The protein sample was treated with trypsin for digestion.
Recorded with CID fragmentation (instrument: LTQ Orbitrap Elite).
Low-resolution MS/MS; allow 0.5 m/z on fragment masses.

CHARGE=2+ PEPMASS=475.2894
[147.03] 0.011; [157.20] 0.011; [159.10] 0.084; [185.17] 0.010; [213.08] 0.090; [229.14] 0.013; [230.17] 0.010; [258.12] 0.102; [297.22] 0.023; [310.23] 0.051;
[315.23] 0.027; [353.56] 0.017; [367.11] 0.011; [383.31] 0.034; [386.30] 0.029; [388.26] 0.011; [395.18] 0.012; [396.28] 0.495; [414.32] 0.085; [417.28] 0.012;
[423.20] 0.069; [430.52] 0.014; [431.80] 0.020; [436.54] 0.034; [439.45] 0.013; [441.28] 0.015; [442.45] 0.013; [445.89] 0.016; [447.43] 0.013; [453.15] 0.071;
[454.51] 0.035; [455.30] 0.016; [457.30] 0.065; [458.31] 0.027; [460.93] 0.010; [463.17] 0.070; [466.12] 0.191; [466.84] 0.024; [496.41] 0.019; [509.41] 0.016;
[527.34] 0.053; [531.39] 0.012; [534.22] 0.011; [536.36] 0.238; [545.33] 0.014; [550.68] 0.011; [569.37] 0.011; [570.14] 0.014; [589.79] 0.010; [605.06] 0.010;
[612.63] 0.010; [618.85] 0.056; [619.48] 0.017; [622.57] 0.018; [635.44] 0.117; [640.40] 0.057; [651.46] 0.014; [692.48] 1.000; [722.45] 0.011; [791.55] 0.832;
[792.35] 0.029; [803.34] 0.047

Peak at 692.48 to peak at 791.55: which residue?
Difference 99.07, in line with valine (V) (residue mass 99.07).

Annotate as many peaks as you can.
310.23 (y2 +YK) | 423.20 (y3 +L) | 536.36 (y4 +I) | 635.44 (y5 +V) | 692.48 (y6 +G) | 791.55 (y7 +V) | 159.10 (b2 +SA) | 258.12 (b3 +V) | 315.23 (b4 +G) | 414.32 (b5 +V) | 527.34 (b6 +I) | 640.40 (b7 +L) | 297.22 (b4-H2O) | 386.30 (a5) | 396.28 (y7^2+ or b5-H2O) | 466.12 (precursor-H2O^2+) | 792.35 (y7 iso1)

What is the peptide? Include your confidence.
SAVGVILYK (prob. 0.99)

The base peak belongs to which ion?
The signal at m/z 692.48 corresponds to y6, namely the last 6 residues (GVILYK), charge 1+.

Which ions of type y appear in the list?
y2, y3, y4, y5, y6 and y7.

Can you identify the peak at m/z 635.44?
m/z 635.44 is labelled y5, which refers to the last 5 residues (VILYK), charge 1+.